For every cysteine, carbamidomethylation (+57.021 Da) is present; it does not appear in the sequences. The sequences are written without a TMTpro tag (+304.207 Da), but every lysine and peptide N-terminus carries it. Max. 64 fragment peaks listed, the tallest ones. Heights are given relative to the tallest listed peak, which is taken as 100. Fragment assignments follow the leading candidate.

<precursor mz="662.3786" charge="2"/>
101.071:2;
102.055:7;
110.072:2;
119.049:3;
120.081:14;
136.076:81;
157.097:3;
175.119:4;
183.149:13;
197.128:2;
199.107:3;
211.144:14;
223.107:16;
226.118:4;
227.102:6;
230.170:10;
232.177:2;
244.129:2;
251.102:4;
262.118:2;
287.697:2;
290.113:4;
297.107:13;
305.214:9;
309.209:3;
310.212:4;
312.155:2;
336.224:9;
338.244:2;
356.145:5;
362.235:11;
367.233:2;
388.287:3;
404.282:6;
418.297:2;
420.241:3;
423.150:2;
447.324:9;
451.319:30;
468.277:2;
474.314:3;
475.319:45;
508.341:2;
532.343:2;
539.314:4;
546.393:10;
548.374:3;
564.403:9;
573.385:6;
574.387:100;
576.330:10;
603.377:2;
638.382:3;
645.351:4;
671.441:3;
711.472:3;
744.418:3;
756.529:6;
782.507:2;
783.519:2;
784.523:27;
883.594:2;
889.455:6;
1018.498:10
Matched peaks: y2 at 297.107; b1 at 362.235; b2 at 475.319; b3 at 574.387; b4 at 671.441; b5 at 784.523; b6 at 883.594; y4-18 at 423.150; a2 at 447.324; a3 at 546.393; a5 at 756.529; internal VG at 157.097; internal PL-28 at 183.149; internal VP at 197.128; internal PL at 211.144; internal SY-28 at 223.107; internal VGS-18 at 226.118; internal VGS at 244.129; internal SY at 251.102; internal LVP at 310.212; internal PLVG at 367.233; Y immonium at 136.076; cleaved tag at 305.214
ID: GLVPLVGSYD
Estimated probability: 0.99
Modified residues: only the fixed ones; Molecular formula: C55[13C]7H99N11[15N]2O18; Calculated monoisotopic mass: 1322.7407 Da; Mass error: +1.5 ppm; Backbone bonds with an ion: 7 of 9; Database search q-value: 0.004; Observed mass: 1322.743 Da

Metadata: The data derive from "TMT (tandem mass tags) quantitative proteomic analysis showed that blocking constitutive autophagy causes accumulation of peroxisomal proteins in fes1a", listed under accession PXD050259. The sample was sourced from Arabidopsis thaliana. The study asks how autophagy contributes to acquired thermotolerance in Arabidopsis lacking the HSP70 co-chaperone FES1a. atg7 and atg7 fes1a seedlings were heat-acclimated, exposed to lethal heat stress and allowed to recover for 24 h, with unstressed seedlings as controls, in three biological replicates. Proteomes were compared by TMT quantitative proteomics. Recorded for this sample: material: seedlings; medium: MS solid medium. Digest: trypsin. Mass spectrometer: Q Exactive HF. Fragmentation method: HCD.